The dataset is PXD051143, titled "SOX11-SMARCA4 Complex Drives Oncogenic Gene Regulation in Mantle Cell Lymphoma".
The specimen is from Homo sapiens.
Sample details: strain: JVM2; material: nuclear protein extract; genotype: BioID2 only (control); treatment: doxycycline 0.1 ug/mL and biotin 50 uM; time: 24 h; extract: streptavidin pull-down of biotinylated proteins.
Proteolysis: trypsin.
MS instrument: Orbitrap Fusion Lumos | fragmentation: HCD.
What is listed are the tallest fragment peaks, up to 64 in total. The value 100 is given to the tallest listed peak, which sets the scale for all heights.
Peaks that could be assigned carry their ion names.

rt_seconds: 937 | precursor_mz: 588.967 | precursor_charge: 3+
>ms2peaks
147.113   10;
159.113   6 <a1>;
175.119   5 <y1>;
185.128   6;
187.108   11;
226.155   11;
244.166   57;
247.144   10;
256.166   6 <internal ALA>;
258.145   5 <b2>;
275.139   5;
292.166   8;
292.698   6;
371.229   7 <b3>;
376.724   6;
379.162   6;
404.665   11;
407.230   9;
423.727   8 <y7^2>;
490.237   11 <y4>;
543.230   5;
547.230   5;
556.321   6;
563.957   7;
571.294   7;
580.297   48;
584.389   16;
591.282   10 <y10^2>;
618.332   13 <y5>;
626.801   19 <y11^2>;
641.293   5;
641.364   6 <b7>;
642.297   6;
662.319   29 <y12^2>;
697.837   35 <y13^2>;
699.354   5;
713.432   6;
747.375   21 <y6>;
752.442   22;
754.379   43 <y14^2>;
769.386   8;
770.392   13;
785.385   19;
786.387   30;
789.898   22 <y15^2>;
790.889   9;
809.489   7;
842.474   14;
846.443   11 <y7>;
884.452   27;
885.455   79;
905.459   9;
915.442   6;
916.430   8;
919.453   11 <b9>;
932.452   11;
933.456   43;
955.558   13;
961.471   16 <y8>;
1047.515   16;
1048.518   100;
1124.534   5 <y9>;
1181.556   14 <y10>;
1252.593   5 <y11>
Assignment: K[Carboxymethyl]ALAAAGYDVEKNNSR
Confidence in the match: 0.75
Other candidates: none of these, 0.25
Neutral mass: 1763.879 Da